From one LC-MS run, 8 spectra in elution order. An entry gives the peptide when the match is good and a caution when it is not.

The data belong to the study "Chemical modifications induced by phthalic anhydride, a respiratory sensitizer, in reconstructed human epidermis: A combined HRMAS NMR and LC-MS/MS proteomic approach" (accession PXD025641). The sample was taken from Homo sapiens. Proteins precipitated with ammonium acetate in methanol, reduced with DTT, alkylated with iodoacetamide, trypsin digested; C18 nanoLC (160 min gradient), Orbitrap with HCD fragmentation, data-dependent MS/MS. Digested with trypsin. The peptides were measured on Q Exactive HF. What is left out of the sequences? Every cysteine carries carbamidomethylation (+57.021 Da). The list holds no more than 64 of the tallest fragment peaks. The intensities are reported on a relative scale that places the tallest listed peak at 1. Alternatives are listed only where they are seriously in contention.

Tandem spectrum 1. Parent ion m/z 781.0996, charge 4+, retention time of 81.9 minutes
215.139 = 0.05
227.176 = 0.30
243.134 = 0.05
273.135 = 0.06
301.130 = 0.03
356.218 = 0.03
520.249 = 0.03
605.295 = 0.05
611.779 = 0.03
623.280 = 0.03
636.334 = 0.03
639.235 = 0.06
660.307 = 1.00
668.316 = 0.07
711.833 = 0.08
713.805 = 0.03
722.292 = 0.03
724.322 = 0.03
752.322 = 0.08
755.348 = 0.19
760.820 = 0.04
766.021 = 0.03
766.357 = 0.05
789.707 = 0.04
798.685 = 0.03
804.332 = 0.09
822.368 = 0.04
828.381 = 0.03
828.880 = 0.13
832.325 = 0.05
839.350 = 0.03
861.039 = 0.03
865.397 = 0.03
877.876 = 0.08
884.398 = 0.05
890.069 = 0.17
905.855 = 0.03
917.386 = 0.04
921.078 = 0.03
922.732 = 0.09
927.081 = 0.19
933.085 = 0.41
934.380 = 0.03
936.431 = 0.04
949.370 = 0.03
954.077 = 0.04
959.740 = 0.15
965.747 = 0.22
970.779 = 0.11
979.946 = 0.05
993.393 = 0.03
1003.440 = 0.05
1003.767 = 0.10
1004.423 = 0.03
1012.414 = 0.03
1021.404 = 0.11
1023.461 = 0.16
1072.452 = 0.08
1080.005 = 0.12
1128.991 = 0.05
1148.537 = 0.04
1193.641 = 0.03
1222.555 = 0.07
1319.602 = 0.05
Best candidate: LLEGEDAHLSSSQFSSGS[Phospho]QSSRDVTSSSR - 70%; LLEGEDAHLSSSQFSS[Phospho]GSQSSRDVTSSSR - 5%; LLEGEDAHLSSSQFSSGSQSS[Phospho]RDVTSSSR - 5%; LLEGEDAHLSSSQFSSGSQS[Phospho]SRDVTSSSR - 5%
Protein match: Keratin, type I cytoskeletal 14 (KRT14, P02533)
Position in protein: 418-446
Peak annotations, taking the likeliest candidate:
215.139 = 0.05 = int LE-CO
227.176 = 0.30 = b2
243.134 = 0.05 = int LE
273.135 = 0.06 = none
301.130 = 0.03 = none
356.218 = 0.03 = b3
520.249 = 0.03 = none
605.295 = 0.05 = y11²⁺
611.779 = 0.03 = none
623.280 = 0.03 = none
636.334 = 0.03 = y6
639.235 = 0.06 = none
660.307 = 1.00 = none
668.316 = 0.07 = y13-H3PO4²⁺
711.833 = 0.08 = y14-H3PO4²⁺
713.805 = 0.03 = none
722.292 = 0.03 = none
724.322 = 0.03 = none
752.322 = 0.08 = y14-NH3²⁺
755.348 = 0.19 = y15-H3PO4²⁺
760.820 = 0.04 = y14²⁺
766.021 = 0.03 = none
766.357 = 0.05 = none
789.707 = 0.04 = none
798.685 = 0.03 = y22³⁺
804.332 = 0.09 = y15²⁺
822.368 = 0.04 = y23³⁺
828.381 = 0.03 = none
828.880 = 0.13 = y16-H3PO4²⁺
832.325 = 0.05 = none
839.350 = 0.03 = none
861.039 = 0.03 = none
865.397 = 0.03 = b8
877.876 = 0.08 = y16²⁺
884.398 = 0.05 = none
890.069 = 0.17 = none
905.855 = 0.03 = none
917.386 = 0.04 = none
921.078 = 0.03 = none
922.732 = 0.09 = y26³⁺
927.081 = 0.19 = none
933.085 = 0.41 = none
934.380 = 0.03 = none
936.431 = 0.04 = y18-H3PO4²⁺
949.370 = 0.03 = none
954.077 = 0.04 = b27³⁺
959.740 = 0.15 = none
965.747 = 0.22 = y27³⁺
970.779 = 0.11 = none
979.946 = 0.05 = y19-H3PO4²⁺
993.393 = 0.03 = none
1003.440 = 0.05 = y28³⁺
1003.767 = 0.10 = y28³⁺ isotope
1004.423 = 0.03 = none
1012.414 = 0.03 = b19-NH3²⁺
1021.404 = 0.11 = none
1023.461 = 0.16 = y20-H3PO4²⁺
1072.452 = 0.08 = y20²⁺
1080.005 = 0.12 = y21-H3PO4²⁺
1128.991 = 0.05 = y21²⁺
1148.537 = 0.04 = y22-H3PO4²⁺
1193.641 = 0.03 = none
1222.555 = 0.07 = none
1319.602 = 0.05 = none

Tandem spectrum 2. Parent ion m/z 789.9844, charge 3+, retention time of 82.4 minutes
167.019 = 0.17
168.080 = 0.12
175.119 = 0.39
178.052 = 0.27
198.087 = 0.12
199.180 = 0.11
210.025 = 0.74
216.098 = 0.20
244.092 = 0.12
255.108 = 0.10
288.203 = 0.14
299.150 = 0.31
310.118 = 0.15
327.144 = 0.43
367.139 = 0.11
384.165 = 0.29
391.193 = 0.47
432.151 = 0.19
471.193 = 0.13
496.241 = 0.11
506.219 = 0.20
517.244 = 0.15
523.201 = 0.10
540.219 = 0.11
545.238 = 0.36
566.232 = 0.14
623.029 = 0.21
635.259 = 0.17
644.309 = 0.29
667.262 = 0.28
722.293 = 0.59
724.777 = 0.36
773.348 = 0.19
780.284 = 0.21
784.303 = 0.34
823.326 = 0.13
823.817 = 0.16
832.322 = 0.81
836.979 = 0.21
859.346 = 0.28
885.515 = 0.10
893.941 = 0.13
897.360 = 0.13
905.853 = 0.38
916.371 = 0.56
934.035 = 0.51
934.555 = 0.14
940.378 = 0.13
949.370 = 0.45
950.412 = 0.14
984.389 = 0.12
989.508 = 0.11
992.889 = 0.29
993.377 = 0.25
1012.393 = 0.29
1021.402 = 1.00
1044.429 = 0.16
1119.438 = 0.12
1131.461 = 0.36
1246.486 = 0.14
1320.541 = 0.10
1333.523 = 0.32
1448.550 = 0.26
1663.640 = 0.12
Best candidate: [Delta:H(2)C(2)]-NWGSSFSQDSDSQGHSEDSER - 70%
Peak annotations:
167.019 = 0.17 = none
168.080 = 0.12 = none
175.119 = 0.39 = y1
178.052 = 0.27 = none
198.087 = 0.12 = int SQ-H2O
199.180 = 0.11 = none
210.025 = 0.74 = none
216.098 = 0.20 = int SQ
244.092 = 0.12 = int QD
255.108 = 0.10 = none
288.203 = 0.14 = none
299.150 = 0.31 = a2
310.118 = 0.15 = b2-NH3
327.144 = 0.43 = b2
367.139 = 0.11 = b3-NH3
384.165 = 0.29 = b3
391.193 = 0.47 = y3
432.151 = 0.19 = none
471.193 = 0.13 = b4
496.241 = 0.11 = none
506.219 = 0.20 = y4
517.244 = 0.15 = none
523.201 = 0.10 = none
540.219 = 0.11 = b5-H2O
545.238 = 0.36 = none
566.232 = 0.14 = y10²⁺
623.029 = 0.21 = none
635.259 = 0.17 = y5
644.309 = 0.29 = none
667.262 = 0.28 = y12²⁺
722.293 = 0.59 = y6
724.777 = 0.36 = y13²⁺
773.348 = 0.19 = none
780.284 = 0.21 = y14-NH3²⁺
784.303 = 0.34 = parent-NH3³⁺
823.326 = 0.13 = y15-H2O²⁺
823.817 = 0.16 = b15²⁺
832.322 = 0.81 = y15²⁺
836.979 = 0.21 = none
859.346 = 0.28 = y7
885.515 = 0.10 = none
893.941 = 0.13 = none
897.360 = 0.13 = none
905.853 = 0.38 = y16²⁺
916.371 = 0.56 = y8
934.035 = 0.51 = none
934.555 = 0.14 = none
940.378 = 0.13 = y17-H2O²⁺
949.370 = 0.45 = y17²⁺
950.412 = 0.14 = none
984.389 = 0.12 = none
989.508 = 0.11 = none
992.889 = 0.29 = y18²⁺
993.377 = 0.25 = none
1012.393 = 0.29 = y19-H2O²⁺
1021.402 = 1.00 = y19²⁺
1044.429 = 0.16 = y9
1119.438 = 0.12 = none
1131.461 = 0.36 = y10
1246.486 = 0.14 = y11
1320.541 = 0.10 = none
1333.523 = 0.32 = y12
1448.550 = 0.26 = y13
1663.640 = 0.12 = y15

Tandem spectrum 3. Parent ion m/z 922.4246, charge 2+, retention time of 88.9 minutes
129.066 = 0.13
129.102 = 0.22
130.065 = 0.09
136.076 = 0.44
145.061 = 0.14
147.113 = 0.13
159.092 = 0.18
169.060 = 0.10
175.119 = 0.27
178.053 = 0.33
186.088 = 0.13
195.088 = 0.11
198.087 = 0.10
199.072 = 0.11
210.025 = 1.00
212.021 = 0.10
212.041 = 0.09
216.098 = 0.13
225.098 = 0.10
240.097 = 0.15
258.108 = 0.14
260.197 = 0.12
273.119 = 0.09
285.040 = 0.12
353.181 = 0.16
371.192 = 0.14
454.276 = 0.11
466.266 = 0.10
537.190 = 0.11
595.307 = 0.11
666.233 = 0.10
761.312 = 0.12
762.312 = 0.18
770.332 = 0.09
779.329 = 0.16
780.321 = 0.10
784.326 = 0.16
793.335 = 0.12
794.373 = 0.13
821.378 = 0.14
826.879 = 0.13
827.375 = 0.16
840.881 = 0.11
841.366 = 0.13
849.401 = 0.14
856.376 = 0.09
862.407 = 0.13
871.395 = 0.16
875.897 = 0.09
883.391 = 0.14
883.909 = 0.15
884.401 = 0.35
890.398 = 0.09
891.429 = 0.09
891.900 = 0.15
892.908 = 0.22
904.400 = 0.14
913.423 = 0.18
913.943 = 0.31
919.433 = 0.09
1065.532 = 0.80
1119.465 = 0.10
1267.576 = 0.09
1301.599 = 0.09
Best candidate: EQLLELPEQQEGHLK plus an iron(III) ion in place of three protons (+52.911 Da), site not determined - 90%
Protein match: Involucrin (IVL, P07476)
Position in protein: 150-164
Peak annotations:
129.066 = 0.13 = none
129.102 = 0.22 = y1-H2O
130.065 = 0.09 = none
136.076 = 0.44 = none
145.061 = 0.14 = none
147.113 = 0.13 = y1
159.092 = 0.18 = none
169.060 = 0.10 = none
175.119 = 0.27 = none
178.053 = 0.33 = none
186.088 = 0.13 = none
195.088 = 0.11 = none
198.087 = 0.10 = none
199.072 = 0.11 = none
210.025 = 1.00 = none
212.021 = 0.10 = none
212.041 = 0.09 = none
216.098 = 0.13 = none
225.098 = 0.10 = none
240.097 = 0.15 = b2-H2O
258.108 = 0.14 = b2
260.197 = 0.12 = y2
273.119 = 0.09 = none
285.040 = 0.12 = none
353.181 = 0.16 = b3-H2O
371.192 = 0.14 = b3
454.276 = 0.11 = y4
466.266 = 0.10 = b4-H2O
537.190 = 0.11 = int QLLE[Cation:Fe]
595.307 = 0.11 = none
666.233 = 0.10 = b5
761.312 = 0.12 = none
762.312 = 0.18 = none
770.332 = 0.09 = none
779.329 = 0.16 = none
780.321 = 0.10 = none
784.326 = 0.16 = none
793.335 = 0.12 = none
794.373 = 0.13 = none
821.378 = 0.14 = none
826.879 = 0.13 = none
827.375 = 0.16 = none
840.881 = 0.11 = none
841.366 = 0.13 = none
849.401 = 0.14 = none
856.376 = 0.09 = none
862.407 = 0.13 = none
871.395 = 0.16 = none
875.897 = 0.09 = none
883.391 = 0.14 = none
883.909 = 0.15 = none
884.401 = 0.35 = none
890.398 = 0.09 = none
891.429 = 0.09 = none
891.900 = 0.15 = none
892.908 = 0.22 = none
904.400 = 0.14 = none
913.423 = 0.18 = parent-H2O²⁺
913.943 = 0.31 = none
919.433 = 0.09 = none
1065.532 = 0.80 = y9
1119.465 = 0.10 = none
1267.576 = 0.09 = none
1301.599 = 0.09 = none

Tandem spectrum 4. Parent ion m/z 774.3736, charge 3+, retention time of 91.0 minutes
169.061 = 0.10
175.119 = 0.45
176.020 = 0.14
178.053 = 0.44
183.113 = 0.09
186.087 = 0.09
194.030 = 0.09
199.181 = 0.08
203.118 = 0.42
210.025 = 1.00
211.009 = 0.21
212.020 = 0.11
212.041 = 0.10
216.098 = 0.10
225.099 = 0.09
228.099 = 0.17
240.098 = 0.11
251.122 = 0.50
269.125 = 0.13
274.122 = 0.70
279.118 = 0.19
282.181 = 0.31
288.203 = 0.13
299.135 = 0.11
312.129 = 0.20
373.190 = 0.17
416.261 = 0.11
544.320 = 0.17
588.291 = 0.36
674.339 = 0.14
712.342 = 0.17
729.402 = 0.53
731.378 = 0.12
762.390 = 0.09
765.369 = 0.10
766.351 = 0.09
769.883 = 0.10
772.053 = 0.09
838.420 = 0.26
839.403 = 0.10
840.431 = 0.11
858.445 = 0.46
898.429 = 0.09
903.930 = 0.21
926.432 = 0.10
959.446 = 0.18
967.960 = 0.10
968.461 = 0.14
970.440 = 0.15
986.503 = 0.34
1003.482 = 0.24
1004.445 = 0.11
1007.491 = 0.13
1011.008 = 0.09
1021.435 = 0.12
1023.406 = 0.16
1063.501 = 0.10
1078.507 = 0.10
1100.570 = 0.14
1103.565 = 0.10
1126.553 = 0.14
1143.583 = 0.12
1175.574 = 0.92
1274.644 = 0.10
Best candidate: FMEDEQQLRRQ[Deamidated]EGQQQLR via the M+1 peak - 45%; FMEDEQQ[Deamidated]LRRQEGQQQLR via the M+1 peak - 20%; FMEDEQ[Deamidated]QLRRQEGQQQLR via the M+1 peak - 20%; FMEDEQQLRRQEGQQQLR via the M+2 peak - 5%
Protein match: Trichohyalin (TCHH, Q07283)
Position in protein: 1597-1614
Peak annotations, taking the likeliest candidate:
169.061 = 0.10 = none
175.119 = 0.45 = y1
176.020 = 0.14 = none
178.053 = 0.44 = none
183.113 = 0.09 = none
186.087 = 0.09 = none
194.030 = 0.09 = none
199.181 = 0.08 = none
203.118 = 0.42 = none
210.025 = 1.00 = none
211.009 = 0.21 = none
212.020 = 0.11 = none
212.041 = 0.10 = none
216.098 = 0.10 = none
225.099 = 0.09 = none
228.099 = 0.17 = none
240.098 = 0.11 = none
251.122 = 0.50 = a2
269.125 = 0.13 = none
274.122 = 0.70 = none
279.118 = 0.19 = b2
282.181 = 0.31 = none
288.203 = 0.13 = y2
299.135 = 0.11 = none
312.129 = 0.20 = none
373.190 = 0.17 = none
416.261 = 0.11 = y3
544.320 = 0.17 = y4
588.291 = 0.36 = none
674.339 = 0.14 = none
712.342 = 0.17 = none
729.402 = 0.53 = y6
731.378 = 0.12 = none
762.390 = 0.09 = none
765.369 = 0.10 = none
766.351 = 0.09 = none
769.883 = 0.10 = none
772.053 = 0.09 = none
838.420 = 0.26 = none
839.403 = 0.10 = none
840.431 = 0.11 = y7-H2O
858.445 = 0.46 = y7
898.429 = 0.09 = none
903.930 = 0.21 = none
926.432 = 0.10 = none
959.446 = 0.18 = none
967.960 = 0.10 = none
968.461 = 0.14 = none
970.440 = 0.15 = none
986.503 = 0.34 = none
1003.482 = 0.24 = none
1004.445 = 0.11 = none
1007.491 = 0.13 = none
1011.008 = 0.09 = none
1021.435 = 0.12 = b8
1023.406 = 0.16 = none
1063.501 = 0.10 = none
1078.507 = 0.10 = y17-NH3²⁺
1100.570 = 0.14 = none
1103.565 = 0.10 = none
1126.553 = 0.14 = y9-NH3
1143.583 = 0.12 = y9
1175.574 = 0.92 = none
1274.644 = 0.10 = none

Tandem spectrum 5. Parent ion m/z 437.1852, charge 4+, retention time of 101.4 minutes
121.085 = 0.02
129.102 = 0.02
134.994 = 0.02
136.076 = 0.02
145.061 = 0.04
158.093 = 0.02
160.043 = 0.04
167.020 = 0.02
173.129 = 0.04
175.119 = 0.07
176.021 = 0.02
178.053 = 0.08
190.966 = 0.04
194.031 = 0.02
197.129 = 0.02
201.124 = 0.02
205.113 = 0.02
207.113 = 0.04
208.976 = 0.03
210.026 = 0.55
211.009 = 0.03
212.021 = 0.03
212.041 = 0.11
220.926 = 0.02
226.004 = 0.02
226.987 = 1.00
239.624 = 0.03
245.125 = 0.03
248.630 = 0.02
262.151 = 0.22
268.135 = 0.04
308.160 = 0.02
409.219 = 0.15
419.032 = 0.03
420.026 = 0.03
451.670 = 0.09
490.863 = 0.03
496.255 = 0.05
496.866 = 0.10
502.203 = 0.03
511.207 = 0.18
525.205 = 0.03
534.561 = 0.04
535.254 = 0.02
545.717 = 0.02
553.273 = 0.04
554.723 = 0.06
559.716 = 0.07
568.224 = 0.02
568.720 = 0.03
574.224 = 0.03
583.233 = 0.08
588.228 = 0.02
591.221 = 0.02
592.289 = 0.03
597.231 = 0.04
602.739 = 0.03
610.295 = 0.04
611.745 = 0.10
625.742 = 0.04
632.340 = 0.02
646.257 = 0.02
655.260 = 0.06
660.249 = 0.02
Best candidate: not identified

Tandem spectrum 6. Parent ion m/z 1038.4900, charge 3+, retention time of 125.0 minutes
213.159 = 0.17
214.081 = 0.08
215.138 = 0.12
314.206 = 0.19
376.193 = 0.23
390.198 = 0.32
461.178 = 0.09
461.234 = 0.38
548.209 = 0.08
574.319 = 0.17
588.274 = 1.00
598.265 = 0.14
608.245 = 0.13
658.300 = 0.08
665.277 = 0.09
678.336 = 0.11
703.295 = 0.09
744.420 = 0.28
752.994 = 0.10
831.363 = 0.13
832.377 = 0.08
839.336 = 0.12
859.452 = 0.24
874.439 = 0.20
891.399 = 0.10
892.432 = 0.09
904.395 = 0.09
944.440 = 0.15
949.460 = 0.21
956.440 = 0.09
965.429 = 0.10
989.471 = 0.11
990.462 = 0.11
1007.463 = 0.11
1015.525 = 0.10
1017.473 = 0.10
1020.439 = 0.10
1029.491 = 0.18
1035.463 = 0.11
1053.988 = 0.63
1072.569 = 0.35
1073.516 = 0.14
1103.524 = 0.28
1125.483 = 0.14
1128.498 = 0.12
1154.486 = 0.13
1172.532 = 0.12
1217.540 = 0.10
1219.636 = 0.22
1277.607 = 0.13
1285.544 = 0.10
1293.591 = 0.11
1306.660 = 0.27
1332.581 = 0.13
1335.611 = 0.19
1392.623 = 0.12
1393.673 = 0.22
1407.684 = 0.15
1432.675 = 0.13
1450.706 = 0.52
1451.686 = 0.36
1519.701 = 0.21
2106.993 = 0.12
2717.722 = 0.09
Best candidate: IVTMDSNFVPVNDKYSMVELQDPN[Deamidated]SNR - 85%
Bond coverage: 10 of 26
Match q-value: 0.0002
Protein match: Alpha-2-macroglobulin-like protein 1 (A2ML1, A8K2U0)
Position in protein: 141-167
Order taken from the database: I1-V2, M4-F8, P10-D13, K14-E19, P23-N24, S25-R27
Peak annotations:
213.159 = 0.17 = b2
214.081 = 0.08 = none
215.138 = 0.12 = none
314.206 = 0.19 = b3
376.193 = 0.23 = y3
390.198 = 0.32 = none
461.178 = 0.09 = none
461.234 = 0.38 = none
548.209 = 0.08 = none
574.319 = 0.17 = none
588.274 = 1.00 = y5
598.265 = 0.14 = none
608.245 = 0.13 = none
658.300 = 0.08 = none
665.277 = 0.09 = none
678.336 = 0.11 = none
703.295 = 0.09 = y6
744.420 = 0.28 = none
752.994 = 0.10 = none
831.363 = 0.13 = y7
832.377 = 0.08 = none
839.336 = 0.12 = none
859.452 = 0.24 = none
874.439 = 0.20 = none
891.399 = 0.10 = none
892.432 = 0.09 = none
904.395 = 0.09 = none
944.440 = 0.15 = y8
949.460 = 0.21 = none
956.440 = 0.09 = none
965.429 = 0.10 = none
989.471 = 0.11 = b9-H2O
990.462 = 0.11 = b9-NH3
1007.463 = 0.11 = none
1015.525 = 0.10 = none
1017.473 = 0.10 = none
1020.439 = 0.10 = none
1029.491 = 0.18 = none
1035.463 = 0.11 = none
1053.988 = 0.63 = y18²⁺
1072.569 = 0.35 = none
1073.516 = 0.14 = none
1103.524 = 0.28 = y19²⁺
1125.483 = 0.14 = none
1128.498 = 0.12 = none
1154.486 = 0.13 = none
1172.532 = 0.12 = none
1217.540 = 0.10 = none
1219.636 = 0.22 = none
1277.607 = 0.13 = none
1285.544 = 0.10 = none
1293.591 = 0.11 = none
1306.660 = 0.27 = none
1332.581 = 0.13 = none
1335.611 = 0.19 = none
1392.623 = 0.12 = none
1393.673 = 0.22 = none
1407.684 = 0.15 = none
1432.675 = 0.13 = b13
1450.706 = 0.52 = none
1451.686 = 0.36 = none
1519.701 = 0.21 = none
2106.993 = 0.12 = none
2717.722 = 0.09 = none

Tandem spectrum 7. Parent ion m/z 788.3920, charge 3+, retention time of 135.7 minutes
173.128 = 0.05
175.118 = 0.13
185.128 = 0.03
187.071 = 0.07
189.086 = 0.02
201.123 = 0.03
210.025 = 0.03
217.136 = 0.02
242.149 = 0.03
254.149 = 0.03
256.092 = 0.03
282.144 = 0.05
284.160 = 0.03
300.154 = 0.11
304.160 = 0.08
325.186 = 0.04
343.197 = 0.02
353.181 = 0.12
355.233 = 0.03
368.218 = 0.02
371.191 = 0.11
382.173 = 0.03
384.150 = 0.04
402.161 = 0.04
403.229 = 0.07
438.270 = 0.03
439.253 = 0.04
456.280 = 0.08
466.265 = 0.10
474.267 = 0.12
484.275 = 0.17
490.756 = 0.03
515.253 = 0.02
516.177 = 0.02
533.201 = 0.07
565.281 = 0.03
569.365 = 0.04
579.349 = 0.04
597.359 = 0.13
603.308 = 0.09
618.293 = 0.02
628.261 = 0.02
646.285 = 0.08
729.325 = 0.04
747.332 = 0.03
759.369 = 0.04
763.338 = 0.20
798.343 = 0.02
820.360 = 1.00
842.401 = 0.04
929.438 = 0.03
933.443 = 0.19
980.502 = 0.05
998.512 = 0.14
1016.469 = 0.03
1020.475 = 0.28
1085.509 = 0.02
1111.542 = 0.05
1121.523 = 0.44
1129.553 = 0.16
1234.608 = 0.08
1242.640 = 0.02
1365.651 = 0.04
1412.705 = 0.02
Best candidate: EGLALIN[Deamidated]GTQMITSLGCEAVER - 90%
Bond coverage: 17 of 21
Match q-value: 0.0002
Protein match: Histidine ammonia-lyase (HAL, P42357)
Position in protein: 301-322
Order taken from the database: E1-G2, N7-Q10
Peak annotations:
173.128 = 0.05 = int SL-CO
175.118 = 0.13 = y1
185.128 = 0.03 = int LA
187.071 = 0.07 = b2
189.086 = 0.02 = int TS
201.123 = 0.03 = int SL
210.025 = 0.03 = none
217.136 = 0.02 = none
242.149 = 0.03 = int GLA
254.149 = 0.03 = none
256.092 = 0.03 = none
282.144 = 0.05 = b3-H2O
284.160 = 0.03 = none
300.154 = 0.11 = b3
304.160 = 0.08 = y2
325.186 = 0.04 = none
343.197 = 0.02 = a4
353.181 = 0.12 = b4-H2O
355.233 = 0.03 = int GLAL
368.218 = 0.02 = none
371.191 = 0.11 = b4
382.173 = 0.03 = y6²⁺
384.150 = 0.04 = none
402.161 = 0.04 = int N[Deamidated]GTQ
403.229 = 0.07 = y3
438.270 = 0.03 = none
439.253 = 0.04 = none
456.280 = 0.08 = a5
466.265 = 0.10 = b5-H2O
474.267 = 0.12 = y4
484.275 = 0.17 = b5
490.756 = 0.03 = none
515.253 = 0.02 = none
516.177 = 0.02 = none
533.201 = 0.07 = none
565.281 = 0.03 = none
569.365 = 0.04 = a6
579.349 = 0.04 = b6-H2O
597.359 = 0.13 = b6
603.308 = 0.09 = y5
618.293 = 0.02 = none
628.261 = 0.02 = none
646.285 = 0.08 = none
729.325 = 0.04 = none
747.332 = 0.03 = none
759.369 = 0.04 = none
763.338 = 0.20 = y6
798.343 = 0.02 = none
820.360 = 1.00 = y7
842.401 = 0.04 = none
929.438 = 0.03 = none
933.443 = 0.19 = y8
980.502 = 0.05 = b10-H2O
998.512 = 0.14 = b10
1016.469 = 0.03 = none
1020.475 = 0.28 = y9
1085.509 = 0.02 = none
1111.542 = 0.05 = b11-H2O
1121.523 = 0.44 = y10
1129.553 = 0.16 = b11
1234.608 = 0.08 = y11
1242.640 = 0.02 = b12
1365.651 = 0.04 = y12
1412.705 = 0.02 = b14-H2O

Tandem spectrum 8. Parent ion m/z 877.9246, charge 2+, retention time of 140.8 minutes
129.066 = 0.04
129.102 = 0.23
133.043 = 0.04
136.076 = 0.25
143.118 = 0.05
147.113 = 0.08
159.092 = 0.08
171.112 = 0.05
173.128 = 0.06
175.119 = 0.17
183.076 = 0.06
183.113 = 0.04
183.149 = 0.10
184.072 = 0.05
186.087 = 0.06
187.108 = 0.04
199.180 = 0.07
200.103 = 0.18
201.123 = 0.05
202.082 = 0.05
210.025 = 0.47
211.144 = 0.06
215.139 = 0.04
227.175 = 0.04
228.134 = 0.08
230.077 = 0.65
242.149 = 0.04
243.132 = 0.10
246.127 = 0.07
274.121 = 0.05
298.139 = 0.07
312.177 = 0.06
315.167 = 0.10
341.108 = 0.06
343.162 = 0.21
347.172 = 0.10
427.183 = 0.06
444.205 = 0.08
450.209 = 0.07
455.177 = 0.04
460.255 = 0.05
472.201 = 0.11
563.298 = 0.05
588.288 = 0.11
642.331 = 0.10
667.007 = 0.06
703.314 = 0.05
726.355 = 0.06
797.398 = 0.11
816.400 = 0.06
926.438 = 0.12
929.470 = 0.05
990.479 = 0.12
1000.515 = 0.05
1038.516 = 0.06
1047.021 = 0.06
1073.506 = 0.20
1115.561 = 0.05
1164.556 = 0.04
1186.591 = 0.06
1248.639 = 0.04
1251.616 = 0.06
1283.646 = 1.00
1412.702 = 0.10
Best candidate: NN[Deamidated]LEPLFEAYLGSMR - 80%; N[Deamidated]NLEPLFEAYLGSMR - 20%
Protein match: Keratin, type II cytoskeletal 79 (KRT79, Q5XKE5)
Position in protein: 189-203
Peak annotations, taking the likeliest candidate:
129.066 = 0.04 = none
129.102 = 0.23 = none
133.043 = 0.04 = none
136.076 = 0.25 = Y immonium
143.118 = 0.05 = int LG-CO
147.113 = 0.08 = none
159.092 = 0.08 = none
171.112 = 0.05 = int LG
173.128 = 0.06 = none
175.119 = 0.17 = y1
183.076 = 0.06 = none
183.113 = 0.04 = none
183.149 = 0.10 = int PL-CO
184.072 = 0.05 = none
186.087 = 0.06 = none
187.108 = 0.04 = none
199.180 = 0.07 = none
200.103 = 0.18 = none
201.123 = 0.05 = none
202.082 = 0.05 = a2
210.025 = 0.47 = none
211.144 = 0.06 = int PL
215.139 = 0.04 = int LE-CO
227.175 = 0.04 = none
228.134 = 0.08 = none
230.077 = 0.65 = b2
242.149 = 0.04 = none
243.132 = 0.10 = int LE
246.127 = 0.07 = none
274.121 = 0.05 = none
298.139 = 0.07 = none
312.177 = 0.06 = none
315.167 = 0.10 = a3
341.108 = 0.06 = none
343.162 = 0.21 = b3
347.172 = 0.10 = none
427.183 = 0.06 = none
444.205 = 0.08 = none
450.209 = 0.07 = y4
455.177 = 0.04 = b4-NH3
460.255 = 0.05 = none
472.201 = 0.11 = b4
563.298 = 0.05 = y5
588.288 = 0.11 = none
642.331 = 0.10 = y11²⁺
667.007 = 0.06 = none
703.314 = 0.05 = none
726.355 = 0.06 = y6
797.398 = 0.11 = y7
816.400 = 0.06 = none
926.438 = 0.12 = y8
929.470 = 0.05 = none
990.479 = 0.12 = none
1000.515 = 0.05 = none
1038.516 = 0.06 = none
1047.021 = 0.06 = none
1073.506 = 0.20 = y9
1115.561 = 0.05 = none
1164.556 = 0.04 = none
1186.591 = 0.06 = y10
1248.639 = 0.04 = none
1251.616 = 0.06 = none
1283.646 = 1.00 = y11
1412.702 = 0.10 = y12